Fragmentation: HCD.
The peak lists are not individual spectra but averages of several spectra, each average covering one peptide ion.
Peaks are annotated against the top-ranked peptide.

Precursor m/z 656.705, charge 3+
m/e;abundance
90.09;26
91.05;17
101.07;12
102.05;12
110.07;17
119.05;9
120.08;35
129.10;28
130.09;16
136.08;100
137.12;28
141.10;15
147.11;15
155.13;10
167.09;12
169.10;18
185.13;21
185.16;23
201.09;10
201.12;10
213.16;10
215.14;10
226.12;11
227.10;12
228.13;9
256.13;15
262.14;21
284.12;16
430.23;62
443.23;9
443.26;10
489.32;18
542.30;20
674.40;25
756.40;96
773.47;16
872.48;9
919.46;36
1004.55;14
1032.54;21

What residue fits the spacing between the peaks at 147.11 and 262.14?
A difference of 115.03 is observed; it matches aspartate (D), residue mass 115.03.

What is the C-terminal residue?
The residue is lysine (K).

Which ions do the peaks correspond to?
147.11	y(1)+ +K
262.14	y(2)+ +D
167.09	y(3)++ +A
430.23	y(4)+ +P
443.23	b(4)+
542.30	b(5)+ +V
756.40	b(7)+ +VD
919.46	b(8)+ +Y
1032.54	b(9)+ +L
129.10	y(1)-H2O+
130.09	y(1)-NH3+
1004.55	a(9)+
141.10	PA-CO internal
169.10	PA internal
201.12	IS internal
284.12	PAD internal
101.07	imm(Q)
136.08	imm(Y)

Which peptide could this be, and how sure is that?
RAQSVVDYLISK[Label:13C(6)15N(2)]GIPADK, probability 99%

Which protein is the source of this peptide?
Outer membrane protein A (ompA, P0A910), residues 277 to 294.